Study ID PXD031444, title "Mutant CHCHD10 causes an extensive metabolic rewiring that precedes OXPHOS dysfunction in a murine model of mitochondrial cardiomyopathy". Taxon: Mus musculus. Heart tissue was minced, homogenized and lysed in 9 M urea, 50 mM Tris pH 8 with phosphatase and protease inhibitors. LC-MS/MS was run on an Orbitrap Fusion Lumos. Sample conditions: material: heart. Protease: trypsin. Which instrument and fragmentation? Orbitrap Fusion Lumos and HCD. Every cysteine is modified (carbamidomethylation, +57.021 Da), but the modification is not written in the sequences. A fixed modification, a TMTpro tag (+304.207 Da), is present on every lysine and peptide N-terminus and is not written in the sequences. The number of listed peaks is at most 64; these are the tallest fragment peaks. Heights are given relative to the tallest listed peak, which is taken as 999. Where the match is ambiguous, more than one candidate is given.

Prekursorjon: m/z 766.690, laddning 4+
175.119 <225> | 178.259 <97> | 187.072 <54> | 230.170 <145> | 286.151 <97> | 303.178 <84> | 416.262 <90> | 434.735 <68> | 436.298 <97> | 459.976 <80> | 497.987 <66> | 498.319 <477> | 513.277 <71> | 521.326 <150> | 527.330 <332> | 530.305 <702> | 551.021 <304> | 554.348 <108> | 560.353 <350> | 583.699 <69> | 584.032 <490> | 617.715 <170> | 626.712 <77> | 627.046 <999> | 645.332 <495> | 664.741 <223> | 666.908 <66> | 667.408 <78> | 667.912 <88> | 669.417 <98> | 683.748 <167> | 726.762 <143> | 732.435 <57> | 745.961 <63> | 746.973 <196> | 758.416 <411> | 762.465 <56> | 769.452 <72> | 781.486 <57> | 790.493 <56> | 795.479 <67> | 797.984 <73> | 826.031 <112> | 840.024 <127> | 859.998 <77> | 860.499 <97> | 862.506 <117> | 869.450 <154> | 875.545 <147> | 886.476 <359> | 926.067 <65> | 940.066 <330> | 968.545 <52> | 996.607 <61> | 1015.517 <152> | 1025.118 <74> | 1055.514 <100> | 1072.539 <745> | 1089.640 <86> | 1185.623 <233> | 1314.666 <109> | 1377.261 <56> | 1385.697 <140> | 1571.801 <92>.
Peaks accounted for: {"y1": 175.119, "internal AD": 187.072, "y2-17": 286.151, "y2": 303.178, "y3": 416.262, "y7-18^2+": 434.735, "b3^3+": 436.298, "b4^3+": 459.976, "b5^3+": 498.319, "y4-17": 513.277, "b6^3+": 527.330, "y4": 530.305, "b7^3+": 560.353, "b8^3+": 584.032, "b9^3+": 627.046, "y5": 645.332, "b10^3+": 664.741, "b11^3+": 683.748, "b12^3+": 726.762, "b5^2+": 746.973, "y6": 758.416, "b13^3+": 769.452, "b6-18^2+": 781.486, "b6^2+": 790.493, "b7^2+": 840.024, "y7-17": 869.450, "b8^2+": 875.545, "y7": 886.476, "b9^2+": 940.066, "b10^2+": 996.607, "y8": 1015.517, "b11^2+": 1025.118, "y9-17": 1055.514, "y9": 1072.539, "b12^2+": 1089.640, "y10": 1185.623, "y11": 1314.666, "y12": 1385.697, "y14": 1571.801}
Assignment: KKHADSVAELGEQIDNLQR, confident
Chemical formula: C114[13C]21H226N32[15N]6O41
Share of listed intensity explained: 79%
Cleavages seen: 16 of 18
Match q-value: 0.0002
Neutral mass: 3062.731 Da